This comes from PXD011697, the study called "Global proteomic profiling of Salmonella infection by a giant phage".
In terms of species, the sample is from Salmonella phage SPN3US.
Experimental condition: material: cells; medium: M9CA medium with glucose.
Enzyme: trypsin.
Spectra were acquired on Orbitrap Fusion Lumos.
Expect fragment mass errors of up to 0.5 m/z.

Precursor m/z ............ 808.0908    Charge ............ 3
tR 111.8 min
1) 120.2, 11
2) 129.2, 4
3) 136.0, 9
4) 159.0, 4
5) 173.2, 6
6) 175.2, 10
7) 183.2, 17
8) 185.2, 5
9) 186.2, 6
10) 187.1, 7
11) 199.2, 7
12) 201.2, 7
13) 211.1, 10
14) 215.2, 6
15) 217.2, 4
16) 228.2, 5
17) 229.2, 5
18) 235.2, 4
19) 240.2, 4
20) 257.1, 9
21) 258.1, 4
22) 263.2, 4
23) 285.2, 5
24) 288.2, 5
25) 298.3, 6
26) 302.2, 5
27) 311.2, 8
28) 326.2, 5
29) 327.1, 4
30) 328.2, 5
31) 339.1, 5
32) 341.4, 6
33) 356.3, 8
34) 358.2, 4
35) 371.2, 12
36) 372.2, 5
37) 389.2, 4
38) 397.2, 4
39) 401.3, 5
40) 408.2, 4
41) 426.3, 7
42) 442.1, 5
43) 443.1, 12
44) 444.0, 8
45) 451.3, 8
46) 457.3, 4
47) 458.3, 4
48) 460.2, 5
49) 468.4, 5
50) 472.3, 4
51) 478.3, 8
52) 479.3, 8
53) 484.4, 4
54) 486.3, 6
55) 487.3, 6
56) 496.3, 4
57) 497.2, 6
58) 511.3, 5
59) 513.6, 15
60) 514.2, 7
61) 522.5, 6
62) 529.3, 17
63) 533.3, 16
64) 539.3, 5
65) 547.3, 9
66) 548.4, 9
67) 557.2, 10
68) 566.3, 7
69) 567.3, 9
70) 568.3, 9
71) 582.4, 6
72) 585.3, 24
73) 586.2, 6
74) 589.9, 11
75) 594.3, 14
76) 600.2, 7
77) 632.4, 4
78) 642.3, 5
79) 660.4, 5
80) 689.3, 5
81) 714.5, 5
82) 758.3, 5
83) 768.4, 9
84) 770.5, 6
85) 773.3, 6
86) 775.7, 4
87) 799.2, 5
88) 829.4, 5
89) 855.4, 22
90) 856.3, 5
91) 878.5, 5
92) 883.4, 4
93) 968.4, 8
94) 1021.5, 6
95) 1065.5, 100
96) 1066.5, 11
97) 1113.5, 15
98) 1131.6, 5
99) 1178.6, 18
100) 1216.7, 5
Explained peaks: y1 +R = 175.2, y2 +I = 288.2, y3 +Y = 451.3, y4 +M = 582.4, y5 +W = 768.4, y6 +S = 855.4, y7 +I = 968.4, y8 +P = 1065.5, y8^2+ = 533.3, y9 +L = 1178.6, y9^2+ = 589.9, b2 +QG = 186.2, b3 +A = 257.1, b4 +V = 356.3, b5 +S = 443.1, b6 +A = 514.2, b7 +A = 585.3, b9 +PF = 829.4, b13 = 1131.6, b13^2+ = 566.3, b4-NH3 = 339.1, b6-H2O = 496.3, b6-NH3 = 497.2, b7-H2O = 567.3, b13-H2O = 1113.5, imm(F) = 120.2, imm(Y) = 136.0, imm(W) = 159.0, b7 M+1 = 586.2, y6 M+1 = 856.3, y8 M+1 = 1066.5
Rank 1: QGAVSAAPFGSASILPISWMYIR, 0.99
Modifications: none
Calculated monoisotopic mass: 2421.2515 Da
Explained intensity: 47%
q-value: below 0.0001
Order not fixed by the main ion series: Q1-G2, P8-F9, G10-S13